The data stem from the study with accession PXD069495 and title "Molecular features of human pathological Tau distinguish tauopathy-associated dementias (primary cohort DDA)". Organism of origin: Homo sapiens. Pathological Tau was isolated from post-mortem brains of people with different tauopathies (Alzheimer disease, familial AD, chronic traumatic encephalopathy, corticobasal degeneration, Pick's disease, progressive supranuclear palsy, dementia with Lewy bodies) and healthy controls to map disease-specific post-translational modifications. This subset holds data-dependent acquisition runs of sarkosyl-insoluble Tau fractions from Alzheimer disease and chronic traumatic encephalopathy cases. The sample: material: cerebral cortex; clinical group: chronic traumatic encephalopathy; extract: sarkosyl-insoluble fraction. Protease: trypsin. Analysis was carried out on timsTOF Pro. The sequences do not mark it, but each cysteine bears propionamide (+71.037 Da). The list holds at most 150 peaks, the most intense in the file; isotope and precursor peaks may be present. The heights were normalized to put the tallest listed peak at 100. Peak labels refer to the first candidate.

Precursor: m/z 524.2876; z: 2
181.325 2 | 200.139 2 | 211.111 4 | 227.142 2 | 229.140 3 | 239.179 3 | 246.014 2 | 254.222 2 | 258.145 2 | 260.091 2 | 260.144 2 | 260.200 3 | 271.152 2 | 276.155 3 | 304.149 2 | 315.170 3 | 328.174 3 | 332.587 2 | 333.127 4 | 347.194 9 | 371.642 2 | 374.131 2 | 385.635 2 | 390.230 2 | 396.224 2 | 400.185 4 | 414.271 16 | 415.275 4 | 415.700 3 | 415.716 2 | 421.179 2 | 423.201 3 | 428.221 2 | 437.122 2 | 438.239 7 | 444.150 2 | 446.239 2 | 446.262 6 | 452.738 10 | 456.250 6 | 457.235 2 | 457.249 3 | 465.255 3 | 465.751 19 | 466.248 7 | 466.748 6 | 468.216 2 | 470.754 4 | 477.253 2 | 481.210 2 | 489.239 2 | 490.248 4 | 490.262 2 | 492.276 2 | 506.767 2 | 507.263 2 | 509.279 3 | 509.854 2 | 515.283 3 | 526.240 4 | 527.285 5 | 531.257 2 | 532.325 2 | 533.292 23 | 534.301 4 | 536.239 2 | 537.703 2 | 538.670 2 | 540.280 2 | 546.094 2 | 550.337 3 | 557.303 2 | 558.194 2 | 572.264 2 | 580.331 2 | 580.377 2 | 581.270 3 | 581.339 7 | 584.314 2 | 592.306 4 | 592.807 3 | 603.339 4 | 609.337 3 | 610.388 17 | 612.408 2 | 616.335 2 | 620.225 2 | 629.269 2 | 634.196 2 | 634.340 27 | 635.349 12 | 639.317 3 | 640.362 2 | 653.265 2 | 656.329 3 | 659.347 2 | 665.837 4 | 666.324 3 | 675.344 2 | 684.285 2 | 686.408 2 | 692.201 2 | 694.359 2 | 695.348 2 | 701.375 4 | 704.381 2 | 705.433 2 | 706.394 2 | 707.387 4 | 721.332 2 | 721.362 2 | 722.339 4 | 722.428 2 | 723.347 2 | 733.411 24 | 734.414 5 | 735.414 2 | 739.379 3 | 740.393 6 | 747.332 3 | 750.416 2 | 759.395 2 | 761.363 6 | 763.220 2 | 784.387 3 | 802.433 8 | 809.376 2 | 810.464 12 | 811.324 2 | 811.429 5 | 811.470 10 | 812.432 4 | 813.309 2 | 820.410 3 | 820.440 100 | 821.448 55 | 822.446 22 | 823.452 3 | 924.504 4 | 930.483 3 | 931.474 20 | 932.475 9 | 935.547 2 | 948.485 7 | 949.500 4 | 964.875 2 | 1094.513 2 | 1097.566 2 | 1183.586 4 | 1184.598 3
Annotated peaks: 276.155 y2 | 347.194 y3 | 446.262 y4 | 533.292 y5 | 634.340 y6 | 733.411 y7 | 820.440 y8 | 948.485 y9 | 315.170 b3 | 515.283 b5 | 701.375 b7 | 258.145 y2-H2O | 616.335 y6-H2O | 802.433 y8-H2O | 930.483 y9-H2O | 931.474 y9-NH3 | 465.751 y9-H2O 2+ | 211.111 b2-NH3 | 396.224 b4-H2O | 584.314 b6-H2O | 200.139 a2 | 635.349 y6 13C | 734.414 y7 13C | 735.414 y7 13C2 | 821.448 y8 13C | 822.446 y8 13C2 | 823.452 y8 13C3 | 932.475 y9-NH3 13C
Call: VQSVTSVAEK (0.99)
Modified residues: none | Formula: C44H78N12O17 | Calculated monoisotopic mass: 1046.5608 Da | Error: -0.1 ppm | Intensity explained: 49% | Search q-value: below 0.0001 | Protein's organism: Homo sapiens | Order taken from the database: E9-K10